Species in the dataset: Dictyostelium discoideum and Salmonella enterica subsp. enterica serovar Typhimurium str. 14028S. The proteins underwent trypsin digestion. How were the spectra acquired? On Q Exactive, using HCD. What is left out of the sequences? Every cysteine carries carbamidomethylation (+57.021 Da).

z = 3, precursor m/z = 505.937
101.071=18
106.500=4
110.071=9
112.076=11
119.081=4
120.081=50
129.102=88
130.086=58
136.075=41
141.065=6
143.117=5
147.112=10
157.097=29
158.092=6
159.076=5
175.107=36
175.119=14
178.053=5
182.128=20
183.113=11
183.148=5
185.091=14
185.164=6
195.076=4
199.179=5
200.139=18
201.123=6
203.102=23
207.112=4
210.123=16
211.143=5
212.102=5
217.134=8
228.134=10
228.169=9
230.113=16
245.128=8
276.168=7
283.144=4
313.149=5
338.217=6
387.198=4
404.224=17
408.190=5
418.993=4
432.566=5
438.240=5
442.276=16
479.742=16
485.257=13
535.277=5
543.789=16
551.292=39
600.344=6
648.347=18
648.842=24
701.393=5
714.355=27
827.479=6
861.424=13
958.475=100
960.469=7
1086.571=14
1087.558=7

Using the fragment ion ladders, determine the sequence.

The uncharged mass of the precursor at m/z 505.937 (3+) is 1514.789 Da.

We read the y series from the C-terminus, starting from water plus a proton (19.018):
y1 175.119: +156.101 = R
y2 276.168: +101.049 = T
y3 404.224: +128.056 = Q
y4 551.292: +147.068 = F
y5 714.355: +163.063 = Y
y6 861.424: +147.069 = F
y7 958.475: +97.051 = P
y8 1086.571: +128.096 = K
Remainder from the last y ion to MH+: 429.23 = a stretch of undetermined residues

Result: (429.23 Da)KPFYFQTR, incomplete where a mass is shown.

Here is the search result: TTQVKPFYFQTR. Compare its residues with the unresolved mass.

TTQV accounts for the 429.23 gap (calc. 429.222).
Its calculated mass is 1514.788 Da, and the precursor gives 1514.789.

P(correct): 99%
Explained peaks: 958.475: y7, 120.081: imm. F, 136.075: imm. Y, 551.292: y4, 175.107: a2, 714.355: y5, 648.842: y10-NH3++, 203.102: b2, 200.139: internal QV-CO, 101.071: imm. Q, 648.347: y10-H2O++, 404.224: y3, 543.789: y8++, 479.742: y7++, 230.113: internal TQ, 185.091: b2-H2O, 175.119: y1, 1086.571: y8, 861.424: y6, 228.134: internal QV, 228.169: internal VK, 217.134: internal PF-CO, 245.128: internal PF, 276.168: y2, 158.092: y1-NH3, 408.190: internal PFY, 313.149: b3-H2O, 212.102: internal TQ-H2O, 535.277: y8-NH3++, 387.198: y3-NH3